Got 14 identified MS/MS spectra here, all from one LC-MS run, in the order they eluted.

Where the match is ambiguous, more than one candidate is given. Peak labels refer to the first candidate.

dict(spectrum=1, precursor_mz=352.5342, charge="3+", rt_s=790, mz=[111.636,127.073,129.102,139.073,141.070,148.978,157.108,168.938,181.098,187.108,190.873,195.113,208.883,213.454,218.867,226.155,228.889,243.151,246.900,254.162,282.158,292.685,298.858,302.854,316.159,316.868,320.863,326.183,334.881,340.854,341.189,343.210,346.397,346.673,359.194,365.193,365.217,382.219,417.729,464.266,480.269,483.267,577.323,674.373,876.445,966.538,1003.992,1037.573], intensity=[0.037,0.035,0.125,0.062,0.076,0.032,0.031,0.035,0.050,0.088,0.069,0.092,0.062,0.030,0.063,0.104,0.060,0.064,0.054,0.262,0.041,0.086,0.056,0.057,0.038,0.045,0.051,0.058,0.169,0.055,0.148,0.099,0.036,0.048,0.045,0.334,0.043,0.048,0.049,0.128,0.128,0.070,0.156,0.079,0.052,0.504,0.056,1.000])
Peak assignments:
y2+ 187.108
y3+ 343.210
y4+ 480.269
y5+ 577.323
y6+ 674.373
y8++ 464.266
b3+ 382.219
b8+ 966.538
y3-NH3+ 326.183
b3-NH3+ 365.193
Likeliest peptide: QPRPPHRPA
Confidence: 0.99
Modified residues: none; Error: +2.2 ppm; Bond coverage: 7 of 8; Neutral mass: 1054.581 Da

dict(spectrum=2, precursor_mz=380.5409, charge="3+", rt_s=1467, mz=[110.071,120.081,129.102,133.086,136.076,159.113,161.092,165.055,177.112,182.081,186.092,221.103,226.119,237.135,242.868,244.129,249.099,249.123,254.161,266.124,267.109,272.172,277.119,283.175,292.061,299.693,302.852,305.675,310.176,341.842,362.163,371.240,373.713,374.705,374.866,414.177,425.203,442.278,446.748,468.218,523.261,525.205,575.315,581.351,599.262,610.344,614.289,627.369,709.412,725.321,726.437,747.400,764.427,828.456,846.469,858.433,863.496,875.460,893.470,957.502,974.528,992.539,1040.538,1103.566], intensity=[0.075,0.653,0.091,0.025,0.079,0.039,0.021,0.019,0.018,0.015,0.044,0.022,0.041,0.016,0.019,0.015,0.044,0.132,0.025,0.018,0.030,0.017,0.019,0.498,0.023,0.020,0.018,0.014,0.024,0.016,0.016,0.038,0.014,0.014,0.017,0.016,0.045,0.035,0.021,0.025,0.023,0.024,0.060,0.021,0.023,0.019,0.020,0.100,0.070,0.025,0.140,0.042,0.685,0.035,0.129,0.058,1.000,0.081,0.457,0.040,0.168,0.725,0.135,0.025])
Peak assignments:
y3+ 371.240
y4+ 442.278
y5++ 299.693
y6+ 726.437
y7+ 863.496
y8+ 992.539
b2+ 277.119
b3+ 414.177
y5-NH3+ 581.351
y6-NH3+ 709.412
y7-NH3+ 846.469
y8-H2O+ 974.528
b4-NH3+ 525.205
b7-NH3++ 425.203
a2+ 249.123
p-NH3+++ 374.866
EH-H2O internal 249.099
PR internal 254.161
HQ internal 266.124
EH internal 267.109
imm. H 110.071
imm. F 120.081
Likeliest peptide: FEHQRAPRV
Confidence: 0.99
Modified residues: none; Error: +1.1 ppm; Bond coverage: 6 of 8; Neutral mass: 1138.601 Da

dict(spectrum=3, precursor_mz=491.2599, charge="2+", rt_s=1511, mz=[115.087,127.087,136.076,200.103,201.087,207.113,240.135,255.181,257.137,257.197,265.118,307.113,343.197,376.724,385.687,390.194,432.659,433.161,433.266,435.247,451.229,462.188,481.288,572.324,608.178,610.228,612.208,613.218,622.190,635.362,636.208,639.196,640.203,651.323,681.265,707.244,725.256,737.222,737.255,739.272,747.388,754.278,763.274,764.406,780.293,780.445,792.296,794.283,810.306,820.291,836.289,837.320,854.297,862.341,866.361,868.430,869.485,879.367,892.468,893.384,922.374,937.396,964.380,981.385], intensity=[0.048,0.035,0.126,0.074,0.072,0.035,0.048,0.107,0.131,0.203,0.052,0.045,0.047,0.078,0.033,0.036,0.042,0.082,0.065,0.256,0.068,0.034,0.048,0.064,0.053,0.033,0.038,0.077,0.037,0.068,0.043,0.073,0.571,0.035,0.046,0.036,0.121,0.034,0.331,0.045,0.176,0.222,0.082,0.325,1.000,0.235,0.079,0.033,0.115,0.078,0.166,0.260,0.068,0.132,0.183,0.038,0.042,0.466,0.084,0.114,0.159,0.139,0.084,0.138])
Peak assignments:
y8+ 868.430
b4+ 481.288
b6+ 635.362
b7+ 764.406
b8+ 892.468
y2-H2O+ 200.103
y2-NH3+ 201.087
b7-NH3+ 747.388
Likeliest peptide: LPRNPGEQA
Confidence: 0.90
Modified residues: none; Error: +1.3 ppm; Bond coverage: 5 of 8; Neutral mass: 980.505 Da

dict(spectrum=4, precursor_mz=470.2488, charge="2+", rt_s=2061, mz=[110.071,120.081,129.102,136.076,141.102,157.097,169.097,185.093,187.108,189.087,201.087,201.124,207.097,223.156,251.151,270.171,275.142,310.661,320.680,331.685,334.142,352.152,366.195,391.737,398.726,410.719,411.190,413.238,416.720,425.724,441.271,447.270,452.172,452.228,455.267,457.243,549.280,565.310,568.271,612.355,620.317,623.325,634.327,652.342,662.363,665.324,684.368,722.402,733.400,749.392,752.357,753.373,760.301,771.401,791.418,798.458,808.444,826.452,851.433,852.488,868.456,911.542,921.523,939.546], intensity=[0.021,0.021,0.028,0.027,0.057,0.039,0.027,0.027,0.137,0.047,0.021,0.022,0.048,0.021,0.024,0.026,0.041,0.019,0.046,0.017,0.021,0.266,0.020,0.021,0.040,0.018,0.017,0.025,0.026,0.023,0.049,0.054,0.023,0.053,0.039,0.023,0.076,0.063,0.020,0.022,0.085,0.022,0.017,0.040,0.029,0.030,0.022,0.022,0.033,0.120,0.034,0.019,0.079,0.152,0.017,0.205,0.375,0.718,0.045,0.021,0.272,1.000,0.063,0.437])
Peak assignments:
y2+ 207.097
y4+ 457.243
y6+ 684.368
y7+ 771.401
y8+ 868.456
b2+ 169.097
b6+ 620.317
b6++ 310.661
b7+ 733.400
b8++ 410.719
y2-H2O+ 189.087
y8-NH3+ 851.433
y8-H2O++ 425.724
a2+ 141.102
imm. H 110.071
Likeliest peptide: APSQVHIST
Confidence: 0.99
Modified residues: none; Error: +1.0 ppm; Bond coverage: 7 of 8; Neutral mass: 938.483 Da

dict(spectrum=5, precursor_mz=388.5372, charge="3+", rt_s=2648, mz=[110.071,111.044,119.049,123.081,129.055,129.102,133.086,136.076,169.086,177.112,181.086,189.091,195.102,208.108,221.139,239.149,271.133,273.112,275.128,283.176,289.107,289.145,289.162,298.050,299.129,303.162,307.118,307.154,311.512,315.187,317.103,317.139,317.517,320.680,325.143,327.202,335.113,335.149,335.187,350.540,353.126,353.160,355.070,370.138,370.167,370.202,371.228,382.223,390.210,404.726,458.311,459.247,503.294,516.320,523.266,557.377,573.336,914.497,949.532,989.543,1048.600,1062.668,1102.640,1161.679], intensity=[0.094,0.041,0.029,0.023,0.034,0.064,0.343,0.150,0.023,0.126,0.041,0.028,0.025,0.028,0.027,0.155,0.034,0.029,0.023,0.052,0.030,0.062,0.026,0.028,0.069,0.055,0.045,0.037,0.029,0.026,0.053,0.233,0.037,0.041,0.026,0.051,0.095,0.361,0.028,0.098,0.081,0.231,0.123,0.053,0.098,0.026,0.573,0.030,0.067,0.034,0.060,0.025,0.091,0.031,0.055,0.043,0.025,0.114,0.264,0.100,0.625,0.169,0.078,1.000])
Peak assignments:
y4+ 390.210
y5+ 503.294
y6++ 320.680
y8++ 404.726
imm. H 110.071
Likeliest peptide: [Gln->pyro-Glu]-QPFPAHIGRSA
Confidence: 0.90
Modified residues: cyclisation to pyroglutamate on the N-terminus; Error: +1.2 ppm; Bond coverage: 4 of 10; Neutral mass: 1162.590 Da

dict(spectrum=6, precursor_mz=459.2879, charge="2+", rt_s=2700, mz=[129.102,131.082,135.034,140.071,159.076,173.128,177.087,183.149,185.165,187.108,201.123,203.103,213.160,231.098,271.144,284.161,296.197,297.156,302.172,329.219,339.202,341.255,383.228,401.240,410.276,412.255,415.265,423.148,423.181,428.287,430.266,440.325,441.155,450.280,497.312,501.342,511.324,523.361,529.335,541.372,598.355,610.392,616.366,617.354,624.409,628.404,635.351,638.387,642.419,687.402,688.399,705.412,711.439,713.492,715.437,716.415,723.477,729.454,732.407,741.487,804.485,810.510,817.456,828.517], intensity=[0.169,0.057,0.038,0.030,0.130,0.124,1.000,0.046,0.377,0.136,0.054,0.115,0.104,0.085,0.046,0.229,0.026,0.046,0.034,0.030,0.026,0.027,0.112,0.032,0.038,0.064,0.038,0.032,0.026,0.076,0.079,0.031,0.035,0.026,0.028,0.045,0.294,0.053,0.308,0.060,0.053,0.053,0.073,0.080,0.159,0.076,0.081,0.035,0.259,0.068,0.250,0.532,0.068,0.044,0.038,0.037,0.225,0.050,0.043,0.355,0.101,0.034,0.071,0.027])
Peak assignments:
y2+ 177.087
y7+ 705.412
y8+ 804.485
b2+ 213.160
b3+ 341.255
b4+ 428.287
b5+ 541.372
b6+ 642.419
b7+ 741.487
b8+ 828.517
y2-H2O+ 159.076
y7-H2O+ 687.402
b4-H2O+ 410.276
b5-H2O+ 523.361
b6-H2O+ 624.409
b7-H2O+ 723.477
b8-H2O+ 810.510
a2+ 185.165
a7+ 713.492
p-H2O++ 450.280
SI-CO internal 173.128
VS internal 187.108
SI internal 201.123
SIT-H2O internal 284.161
SIT internal 302.172
KSI internal 329.219
SITV internal 401.240
KSIT internal 430.266
Likeliest peptide: IVKSITVSA
Confidence: 0.99
Modified residues: none; Error: +2.1 ppm; Bond coverage: 8 of 8; Neutral mass: 916.561 Da

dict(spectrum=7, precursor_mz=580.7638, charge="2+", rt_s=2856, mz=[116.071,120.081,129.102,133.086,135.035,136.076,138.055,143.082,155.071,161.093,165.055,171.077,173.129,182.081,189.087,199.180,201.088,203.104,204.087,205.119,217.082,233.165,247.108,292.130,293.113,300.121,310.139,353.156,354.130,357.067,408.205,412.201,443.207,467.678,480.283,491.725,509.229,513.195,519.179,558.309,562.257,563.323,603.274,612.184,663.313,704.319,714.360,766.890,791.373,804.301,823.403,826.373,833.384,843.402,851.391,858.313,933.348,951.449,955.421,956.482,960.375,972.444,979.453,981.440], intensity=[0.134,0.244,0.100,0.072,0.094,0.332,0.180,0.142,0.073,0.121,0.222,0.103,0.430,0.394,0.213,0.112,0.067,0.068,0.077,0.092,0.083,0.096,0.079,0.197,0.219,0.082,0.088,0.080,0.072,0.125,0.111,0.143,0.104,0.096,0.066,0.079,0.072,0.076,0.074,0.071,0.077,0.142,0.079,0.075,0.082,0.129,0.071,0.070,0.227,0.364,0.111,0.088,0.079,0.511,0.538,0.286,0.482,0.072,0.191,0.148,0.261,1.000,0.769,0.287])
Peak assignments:
y1+ 182.081
y2+ 310.139
y5+ 714.360
y6+ 843.402
y7+ 972.444
b2+ 189.087
b5+ 603.274
b6+ 704.319
b7+ 851.391
b8+ 979.453
y2-H2O+ 292.130
y2-NH3+ 293.113
y6-NH3+ 826.373
y7-NH3+ 955.421
b2-H2O+ 171.077
b3-H2O+ 300.121
b7-H2O+ 833.384
a2+ 161.093
a8+ 951.449
imm. F 120.081
imm. Y 136.076
Likeliest peptide: STEERTFQY
Confidence: 0.99
Modified residues: none; Error: -1.3 ppm; Bond coverage: 7 of 8; Neutral mass: 1159.513 Da

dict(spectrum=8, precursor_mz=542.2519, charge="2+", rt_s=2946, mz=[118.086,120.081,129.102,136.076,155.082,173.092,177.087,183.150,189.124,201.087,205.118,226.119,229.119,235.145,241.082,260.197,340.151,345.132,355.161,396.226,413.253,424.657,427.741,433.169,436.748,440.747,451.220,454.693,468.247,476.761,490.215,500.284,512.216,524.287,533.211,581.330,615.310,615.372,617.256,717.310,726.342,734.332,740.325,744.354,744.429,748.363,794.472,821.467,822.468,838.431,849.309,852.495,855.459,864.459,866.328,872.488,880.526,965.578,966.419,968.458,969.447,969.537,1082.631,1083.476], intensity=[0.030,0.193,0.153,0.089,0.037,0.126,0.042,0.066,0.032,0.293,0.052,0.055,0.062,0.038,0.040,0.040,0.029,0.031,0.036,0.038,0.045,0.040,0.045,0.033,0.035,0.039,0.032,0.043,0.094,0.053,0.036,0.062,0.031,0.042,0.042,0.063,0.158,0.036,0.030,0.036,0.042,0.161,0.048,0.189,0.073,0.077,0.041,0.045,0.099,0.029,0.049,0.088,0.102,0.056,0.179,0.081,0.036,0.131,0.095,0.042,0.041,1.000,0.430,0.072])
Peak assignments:
y1+ 118.086
y4+ 500.284
y5+ 615.310
y6+ 744.354
b2+ 241.082
b3+ 340.151
b6+ 740.325
b8+ 966.419
y2-H2O+ 229.119
y6-H2O+ 726.342
Likeliest peptide: [Gln->pyro-Glu]-QEVEDRPEV
Confidence: 0.90
Modified residues: cyclisation to pyroglutamate on the N-terminus; Error: +1.1 ppm; Bond coverage: 6 of 8; Neutral mass: 1082.489 Da
Probably mixed in: LPQEIKANVA [z=2] - y2+ 189.124, b4+ 468.247, b5+ 581.330, y7+ 744.429, y8+ 872.488, y9+ 969.537

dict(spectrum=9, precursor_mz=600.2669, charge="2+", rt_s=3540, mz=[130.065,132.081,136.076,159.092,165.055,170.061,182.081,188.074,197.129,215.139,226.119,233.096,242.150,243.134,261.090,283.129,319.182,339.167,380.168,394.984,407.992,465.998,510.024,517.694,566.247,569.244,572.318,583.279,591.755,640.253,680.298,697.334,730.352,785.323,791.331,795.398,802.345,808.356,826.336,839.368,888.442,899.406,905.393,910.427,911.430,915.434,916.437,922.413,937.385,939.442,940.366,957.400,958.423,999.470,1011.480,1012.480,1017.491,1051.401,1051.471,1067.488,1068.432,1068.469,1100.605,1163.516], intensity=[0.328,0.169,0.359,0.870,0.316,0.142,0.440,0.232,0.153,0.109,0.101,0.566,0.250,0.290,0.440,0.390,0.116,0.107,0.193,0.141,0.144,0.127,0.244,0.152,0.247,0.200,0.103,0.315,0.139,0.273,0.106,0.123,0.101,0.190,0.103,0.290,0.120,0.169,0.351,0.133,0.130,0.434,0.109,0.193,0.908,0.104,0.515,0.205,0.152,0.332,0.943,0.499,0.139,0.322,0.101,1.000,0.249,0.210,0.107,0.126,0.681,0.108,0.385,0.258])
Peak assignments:
y5+ 697.334
y7+ 939.442
y8+ 1068.469
b2+ 261.090
b5+ 640.253
b6+ 826.336
b7+ 940.366
b8+ 1068.432
y2-H2O+ 242.150
y2-NH3+ 243.134
y7-NH3+ 922.413
y8-NH3+ 1051.471
b8-NH3+ 1051.401
a2+ 233.096
p-NH3++ 591.755
NQH internal 380.168
NQHW internal 566.247
imm. W 159.092
Likeliest peptide: MENQHWNQL
Confidence: 0.99
Modified residues: none; Error: +0.3 ppm; Bond coverage: 7 of 8; Neutral mass: 1198.519 Da
Probably mixed in: WTDNRELTY [z=2] - y1+ 182.081, y2+ 283.129, y6+ 795.398, b6+ 802.345, y7+ 910.427, b7+ 915.434, y8+ 1011.480

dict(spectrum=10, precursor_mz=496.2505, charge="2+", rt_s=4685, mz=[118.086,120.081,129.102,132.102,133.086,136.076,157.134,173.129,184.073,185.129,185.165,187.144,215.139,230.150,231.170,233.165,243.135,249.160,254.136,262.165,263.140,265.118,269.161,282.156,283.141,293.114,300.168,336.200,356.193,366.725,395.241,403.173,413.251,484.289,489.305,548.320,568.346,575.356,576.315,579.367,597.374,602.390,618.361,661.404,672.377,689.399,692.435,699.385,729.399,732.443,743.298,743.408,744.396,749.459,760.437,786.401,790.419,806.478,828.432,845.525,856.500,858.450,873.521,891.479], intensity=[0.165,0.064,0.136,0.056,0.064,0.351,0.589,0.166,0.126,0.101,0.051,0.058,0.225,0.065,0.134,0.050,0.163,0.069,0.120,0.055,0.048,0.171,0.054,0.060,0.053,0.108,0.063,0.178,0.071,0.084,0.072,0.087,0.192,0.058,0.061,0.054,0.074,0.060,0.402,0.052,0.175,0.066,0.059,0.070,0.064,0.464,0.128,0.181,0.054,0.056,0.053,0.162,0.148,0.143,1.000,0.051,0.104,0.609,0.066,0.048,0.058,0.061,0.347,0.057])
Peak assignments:
y1+ 132.102
y2+ 269.161
y3+ 356.193
y5+ 568.346
y6+ 699.385
y7+ 828.432
b2+ 293.114
a2+ 265.118
imm. Y 136.076
Likeliest peptide: YEMLVSHI
Confidence: 0.90
Modified residues: none; Error: +2.0 ppm; Bond coverage: 6 of 7; Neutral mass: 990.486 Da
Probably mixed in: ALNGKLYIV [z=2] - y1+ 118.086, b2+ 185.129, y2+ 231.170, b5+ 484.289, b6+ 597.374, y6+ 692.435, b7+ 760.437, y7+ 806.478, b8+ 873.521

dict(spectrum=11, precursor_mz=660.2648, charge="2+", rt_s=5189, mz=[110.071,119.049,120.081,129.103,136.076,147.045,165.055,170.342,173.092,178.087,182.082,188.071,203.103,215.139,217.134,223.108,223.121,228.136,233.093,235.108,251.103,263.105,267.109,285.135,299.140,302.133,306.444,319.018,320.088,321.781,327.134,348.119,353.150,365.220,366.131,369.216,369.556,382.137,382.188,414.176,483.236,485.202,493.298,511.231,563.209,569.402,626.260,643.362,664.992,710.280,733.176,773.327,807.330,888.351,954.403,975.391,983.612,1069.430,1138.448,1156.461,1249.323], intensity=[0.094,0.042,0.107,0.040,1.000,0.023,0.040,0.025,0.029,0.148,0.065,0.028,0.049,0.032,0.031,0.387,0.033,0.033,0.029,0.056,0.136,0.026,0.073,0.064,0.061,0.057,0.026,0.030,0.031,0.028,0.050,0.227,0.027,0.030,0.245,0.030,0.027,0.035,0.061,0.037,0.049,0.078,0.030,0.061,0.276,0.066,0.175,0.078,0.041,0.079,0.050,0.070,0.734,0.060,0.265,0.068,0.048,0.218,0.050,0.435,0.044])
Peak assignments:
y1+ 182.082
y4+ 563.209
y5+ 710.280
y6+ 807.330
y7+ 954.403
y8+ 1069.430
y9+ 1156.461
b2+ 251.103
b3+ 366.131
b9+ 1138.448
b2-H2O+ 233.093
b3-H2O+ 348.119
a2+ 223.108
DF-CO internal 235.108
DF internal 263.105
HE internal 267.109
FH internal 285.135
HED internal 382.137
PFH internal 382.188
FHE internal 414.176
PFHE internal 511.231
PFHED internal 626.260
imm. H 110.071
imm. F 120.081
imm. Y 136.076
Likeliest peptide: YSDFPFHEDY
Confidence: 0.99
Modified residues: none; Error: +0.6 ppm; Bond coverage: 7 of 9; Neutral mass: 1318.515 Da

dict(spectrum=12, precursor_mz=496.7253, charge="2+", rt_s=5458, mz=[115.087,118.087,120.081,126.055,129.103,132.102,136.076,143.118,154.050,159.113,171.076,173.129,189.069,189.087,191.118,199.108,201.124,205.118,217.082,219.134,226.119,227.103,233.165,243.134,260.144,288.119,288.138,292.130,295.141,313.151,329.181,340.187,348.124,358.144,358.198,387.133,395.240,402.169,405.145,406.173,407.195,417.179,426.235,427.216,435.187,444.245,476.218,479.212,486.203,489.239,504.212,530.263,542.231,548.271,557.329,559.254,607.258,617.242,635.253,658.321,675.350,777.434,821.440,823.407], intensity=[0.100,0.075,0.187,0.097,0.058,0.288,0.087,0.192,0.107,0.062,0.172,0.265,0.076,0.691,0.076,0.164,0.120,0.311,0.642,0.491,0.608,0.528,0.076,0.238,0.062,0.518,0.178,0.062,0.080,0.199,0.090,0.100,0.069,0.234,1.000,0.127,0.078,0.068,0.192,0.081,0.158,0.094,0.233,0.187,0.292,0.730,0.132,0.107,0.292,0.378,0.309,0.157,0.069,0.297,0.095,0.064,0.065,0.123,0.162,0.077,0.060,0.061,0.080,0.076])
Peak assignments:
y1+ 132.102
y3+ 358.198
y4+ 489.239
b2+ 217.082
b3+ 348.124
b4+ 405.145
b5+ 504.212
b6+ 635.253
y2-H2O+ 243.134
y3-H2O+ 340.187
b4-H2O+ 387.133
b5-H2O+ 486.203
b6-H2O+ 617.242
a2+ 189.087
a5+ 476.218
a6+ 607.258
MGV internal 288.138
MPE internal 358.144
EMGV internal 417.179
Likeliest peptide: SEMGVMPEI
Confidence: 0.99
Modified residues: none; Error: +0.6 ppm; Bond coverage: 6 of 8; Neutral mass: 991.436 Da
Probably mixed in: SEAFLPQSI [z=2] - y2+ 219.134, b3+ 288.119, b4+ 435.187, y4+ 444.245, b5+ 548.271, y5+ 557.329

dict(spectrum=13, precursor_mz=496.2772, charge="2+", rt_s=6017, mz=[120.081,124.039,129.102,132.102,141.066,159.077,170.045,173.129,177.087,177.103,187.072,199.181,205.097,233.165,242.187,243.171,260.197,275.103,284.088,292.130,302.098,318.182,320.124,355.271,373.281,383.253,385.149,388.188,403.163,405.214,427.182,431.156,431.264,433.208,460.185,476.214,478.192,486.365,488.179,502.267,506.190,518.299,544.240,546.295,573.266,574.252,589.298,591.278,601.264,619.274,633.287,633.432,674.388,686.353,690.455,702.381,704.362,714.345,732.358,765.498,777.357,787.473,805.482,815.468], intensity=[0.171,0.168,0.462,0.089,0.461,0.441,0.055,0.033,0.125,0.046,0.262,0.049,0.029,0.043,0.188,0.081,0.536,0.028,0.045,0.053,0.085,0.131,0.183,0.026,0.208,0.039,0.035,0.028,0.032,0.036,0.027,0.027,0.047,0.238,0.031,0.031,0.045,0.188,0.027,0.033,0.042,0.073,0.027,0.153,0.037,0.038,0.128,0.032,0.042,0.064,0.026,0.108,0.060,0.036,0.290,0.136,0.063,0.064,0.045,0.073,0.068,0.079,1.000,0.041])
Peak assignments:
y1+ 132.102
y2+ 260.197
y3+ 373.281
y4+ 486.365
y5+ 633.432
y6+ 690.455
y7+ 805.482
b2+ 187.072
b3+ 302.098
b5+ 506.190
b6+ 619.274
b7+ 732.358
y2-H2O+ 242.187
y2-NH3+ 243.171
y3-H2O+ 355.271
y7-H2O+ 787.473
b3-H2O+ 284.088
b5-H2O+ 488.179
b6-H2O+ 601.264
b7-H2O+ 714.345
a2+ 159.077
a5+ 478.192
a6+ 591.278
a7+ 704.362
GF-CO internal 177.103
GF internal 205.097
GFL internal 318.182
DGF internal 320.124
GFLL internal 431.264
DGFL internal 433.208
imm. F 120.081
Likeliest peptide: GEDGFLLKI
Confidence: 0.99
Modified residues: none; Error: +1.3 ppm; Bond coverage: 7 of 8; Neutral mass: 990.540 Da

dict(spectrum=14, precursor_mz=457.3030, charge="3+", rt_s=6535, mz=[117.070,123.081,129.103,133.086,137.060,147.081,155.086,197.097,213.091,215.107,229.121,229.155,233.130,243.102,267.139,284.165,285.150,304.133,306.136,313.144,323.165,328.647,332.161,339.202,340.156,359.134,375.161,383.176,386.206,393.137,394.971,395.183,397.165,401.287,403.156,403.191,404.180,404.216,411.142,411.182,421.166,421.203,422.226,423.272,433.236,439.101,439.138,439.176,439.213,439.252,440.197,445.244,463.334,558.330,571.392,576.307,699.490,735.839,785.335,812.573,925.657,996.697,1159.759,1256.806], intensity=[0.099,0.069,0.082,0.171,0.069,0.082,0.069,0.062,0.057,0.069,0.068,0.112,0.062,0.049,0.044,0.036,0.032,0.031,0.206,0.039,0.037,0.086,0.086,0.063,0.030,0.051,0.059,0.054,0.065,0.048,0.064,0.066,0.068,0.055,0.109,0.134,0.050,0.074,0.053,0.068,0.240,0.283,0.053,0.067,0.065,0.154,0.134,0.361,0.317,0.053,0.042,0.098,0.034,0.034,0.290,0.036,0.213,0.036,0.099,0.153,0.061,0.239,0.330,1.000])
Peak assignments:
y3+ 401.287
y5+ 571.392
y6+ 699.490
y7+ 812.573
y8+ 925.657
y8++ 463.334
y9+ 996.697
y10+ 1159.759
y11+ 1256.806
b4+ 445.244
b5+ 558.330
PYA internal 332.161
Likeliest peptide: LPYALIKGIILR
Confidence: 0.99
Modified residues: none; Error: +1.1 ppm; Bond coverage: 8 of 11; Neutral mass: 1368.887 Da

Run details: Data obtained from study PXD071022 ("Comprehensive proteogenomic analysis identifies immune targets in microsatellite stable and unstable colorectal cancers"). Organism of origin: Homo sapiens. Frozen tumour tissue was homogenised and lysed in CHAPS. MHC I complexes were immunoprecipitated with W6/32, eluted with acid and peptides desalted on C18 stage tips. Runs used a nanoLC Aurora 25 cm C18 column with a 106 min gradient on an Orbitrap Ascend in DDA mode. The sample: material: primary tumor tissue (large intestine); clinical group: mucinous adenocarcinoma; extract: HLA class I peptides (W6/32 immunoprecipitation). No enzymatic digestion preceded the measurement of these peptides. For these measurements the instrument was Orbitrap Ascend.